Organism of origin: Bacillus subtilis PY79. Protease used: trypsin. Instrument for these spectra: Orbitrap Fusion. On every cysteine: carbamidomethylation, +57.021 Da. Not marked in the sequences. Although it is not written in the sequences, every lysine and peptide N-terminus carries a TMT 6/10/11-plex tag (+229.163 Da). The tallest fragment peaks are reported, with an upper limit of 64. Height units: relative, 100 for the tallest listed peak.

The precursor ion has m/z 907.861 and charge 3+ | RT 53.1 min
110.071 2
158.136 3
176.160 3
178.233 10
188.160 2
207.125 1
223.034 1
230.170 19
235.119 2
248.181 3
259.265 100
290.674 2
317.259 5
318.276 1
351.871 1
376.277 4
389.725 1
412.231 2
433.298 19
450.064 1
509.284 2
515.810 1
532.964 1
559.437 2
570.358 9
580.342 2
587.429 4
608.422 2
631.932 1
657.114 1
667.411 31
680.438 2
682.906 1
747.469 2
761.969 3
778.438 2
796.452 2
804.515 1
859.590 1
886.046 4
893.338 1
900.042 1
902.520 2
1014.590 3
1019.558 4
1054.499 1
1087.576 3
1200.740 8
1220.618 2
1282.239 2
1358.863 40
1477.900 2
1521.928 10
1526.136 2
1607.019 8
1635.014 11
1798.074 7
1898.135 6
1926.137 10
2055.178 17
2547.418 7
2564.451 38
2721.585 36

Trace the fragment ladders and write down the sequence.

From precursor m/z 907.861 and charge 3+, the neutral mass comes to 2720.561 Da.

y series, C-terminal end first, starting from the mass of water plus a proton (19.018):
y1 376.277: +357.259 = K(+229.16)
y2 433.298: +57.021 = G
y3 570.358: +137.060 = H
y4 667.411: +97.053 = P
y5 796.452: +129.041 = E
y7 1087.576: +291.124 = a gap that fits Q + Y (order open)
The whole peptide (MH+) lies 1633.99 above the last y ion, matching residues left unassigned

b ladder from the N-terminus, baseline proton = 1.007:
b1 587.429: +586.422 = K(+229.16) with the terminal +229.16
b ion 1358.863: +771.434 = residues left unassigned
b ion 1521.928: +163.065 = Y
b ion 1635.014: +113.086 = L/I
b ion 1798.074: +163.060 = Y
b ion 1926.137: +128.063 = Q
b ion 2055.178: +129.041 = E

Result: K[gap 771.434]YLYQEPHGK, incomplete where a mass is shown. L stands for leucine or isoleucine, which have the same mass.

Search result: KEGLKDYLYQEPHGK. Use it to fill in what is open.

771.434: EGLK[TMT6plex]D, 771.433 by calculation
Calculated mass 2720.567 Da; observed 2720.561 Da.

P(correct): 0.99
Fragment assignments:
m/z 1358.863: b6
m/z 2721.585: parent
m/z 667.411: y4
m/z 230.170: intact tag
m/z 433.298: y2
m/z 2055.178: b11
m/z 1635.014: b8
m/z 1521.928: b7
m/z 1926.137: b10
m/z 570.358: y3
m/z 1607.019: a8
m/z 1798.074: b9
m/z 1898.135: a10
m/z 587.429: b1
m/z 376.277: y1
m/z 1087.576: y7
m/z 110.071: imm. H
m/z 778.438: y5-H2O
m/z 796.452: y5
m/z 559.437: a1
m/z 389.725: y5-H2O++